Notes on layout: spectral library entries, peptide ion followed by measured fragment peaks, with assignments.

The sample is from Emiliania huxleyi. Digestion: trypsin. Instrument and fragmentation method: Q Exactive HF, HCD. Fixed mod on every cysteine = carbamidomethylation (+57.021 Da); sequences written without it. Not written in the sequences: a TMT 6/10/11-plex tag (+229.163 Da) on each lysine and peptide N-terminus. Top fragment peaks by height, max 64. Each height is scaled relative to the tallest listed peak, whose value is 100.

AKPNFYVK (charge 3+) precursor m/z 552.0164
115.087:5
120.081:3 imm(F)
136.076:3 imm(Y)
173.150:6
175.119:8
176.160:5
186.153:8
188.160:7
212.103:3
221.160:3
222.157:3
226.119:9
229.167:7
230.170:100 tag ion
248.181:8
259.197:5
272.172:3
273.213:6 a1
287.192:23
301.207:10 b1
313.244:3
315.739:8
318.234:3
329.736:5 b2^2+
343.255:3
345.197:3
358.229:5
359.250:3 y1-NH3
372.281:19
375.272:6
376.276:71 y1
400.276:29
433.297:3
435.284:6 b4^2+
442.314:3
443.318:4
470.310:6
471.313:11
471.349:4
475.344:6 y2
490.300:4
491.303:14
492.266:3
494.821:5
499.344:24
508.819:3 b5^2+
561.337:3
576.353:3
583.394:4
584.397:4
590.350:3 b6^2+
604.387:11
612.428:9
638.407:3 y3
641.419:3
662.385:4
703.455:8
727.455:15
745.466:3
750.460:3
873.560:3
945.596:10
947.608:11
996.572:5 y6
Match probability: 99%

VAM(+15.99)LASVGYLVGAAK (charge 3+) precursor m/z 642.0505
119.049:10
120.081:7
132.102:6
136.076:100 imm(Y)
141.066:3
157.097:6 internal VG
159.113:4 internal SV-CO
173.129:7
173.150:4
183.113:3
185.165:8 internal LV-CO
187.108:3 internal SV
187.144:10
188.160:4
193.097:10 internal GY-CO
201.124:11
213.160:3 internal LV
215.139:6
221.092:4 internal GY
230.171:38 tag ion
233.150:26
244.130:6 internal SVG
248.181:4
249.160:4
274.160:15
301.244:3 a1
329.239:4 b1
330.702:11
359.213:8
366.220:14
376.276:51 y1
400.276:10 b2
400.731:12
409.736:9
436.268:18
447.313:43 y2
450.265:9
472.297:7
478.775:4
483.313:4 b3-CH4SO
487.781:12
518.350:16 y3
547.312:25 b3
559.329:4
574.369:5
575.372:60 y4
596.397:4 b4-CH4SO
660.397:25 b4
667.435:5 b5-CH4SO
674.440:14 y5
688.372:20
731.433:11 b5
736.456:3
800.454:13 b6-H2O
818.464:9 b6
823.441:3
851.435:15
852.439:17
899.523:3 b7-H2O
910.556:6 b8-CH4SO
950.506:5
951.507:7
974.555:26 b8
1137.617:3 b9
Match probability: 99%